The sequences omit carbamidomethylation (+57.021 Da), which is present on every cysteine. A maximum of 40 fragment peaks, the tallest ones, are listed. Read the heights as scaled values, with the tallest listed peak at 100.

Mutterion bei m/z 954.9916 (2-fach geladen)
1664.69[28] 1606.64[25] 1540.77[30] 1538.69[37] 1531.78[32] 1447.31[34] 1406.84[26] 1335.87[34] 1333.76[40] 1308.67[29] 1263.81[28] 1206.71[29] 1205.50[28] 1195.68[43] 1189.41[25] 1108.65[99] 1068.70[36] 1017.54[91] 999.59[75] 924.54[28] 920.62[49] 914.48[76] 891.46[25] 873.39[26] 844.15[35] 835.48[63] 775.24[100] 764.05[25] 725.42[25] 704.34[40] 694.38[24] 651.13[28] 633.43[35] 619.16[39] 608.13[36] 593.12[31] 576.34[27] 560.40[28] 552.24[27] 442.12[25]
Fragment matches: 576.34 y4, 704.34 y5, 775.24 y6, 1108.65 y9, 1195.68 y10, 1205.50 b12, 1333.76 b13, 1538.69 y13, 1606.64 b15
Assignment: AVAEPVFSGIYAQLCQR - 0.90
Formula: C85H133N23O25S | Calculated monoisotopic mass: 1907.9564 Da | Intensity explained: 28% | Bond coverage: 7 of 16 | Observed mass: 1907.969 Da | Order not fixed by the main ion series: A1-E4, P5-F7, G9-Y11, L14-C15, Q16-R17

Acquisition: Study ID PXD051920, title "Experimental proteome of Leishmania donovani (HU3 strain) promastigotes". Sample from Leishmania donovani. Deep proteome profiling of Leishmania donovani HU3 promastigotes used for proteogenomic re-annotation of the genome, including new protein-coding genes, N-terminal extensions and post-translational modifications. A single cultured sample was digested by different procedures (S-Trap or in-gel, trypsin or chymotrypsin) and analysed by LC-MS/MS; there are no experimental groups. Sample details: strain: HU3; material: promastigote cells; time: mid-logarithmic growth phase; medium: RPMI with 10% fetal bovine serum and hemin. The protein sample was treated with trypsin for digestion. Spectra were acquired on LTQ Orbitrap Velos. Fragment tolerance: 0.5 m/z.